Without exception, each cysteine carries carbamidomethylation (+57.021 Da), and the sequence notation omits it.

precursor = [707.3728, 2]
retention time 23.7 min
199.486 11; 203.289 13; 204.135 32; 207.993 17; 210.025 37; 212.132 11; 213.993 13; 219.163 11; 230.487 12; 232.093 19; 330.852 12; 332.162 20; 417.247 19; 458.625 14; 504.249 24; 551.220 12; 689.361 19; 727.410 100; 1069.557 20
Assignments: b3 = 232.09, y4 = 417.25, y7 = 727.41, y10 = 1069.56
Best hit: SGSLENVPNVGVNK (confidence 90%)
Molecular formula: C59H100N18O22
Calculated mass: 1412.7260 Da
Cleavages seen: 4 of 13
Measured neutral mass: 1412.731 Da

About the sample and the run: The sample: organism: Plasmodium falciparum; strain: NF54; extract: streptavidin pull-down of biotinylated proteins; method: nanoLC-MS/MS Orbitrap Exploris 480 DDA positive mode. Digestion of the proteins employed trypsin. The data were collected using HCD fragmentation.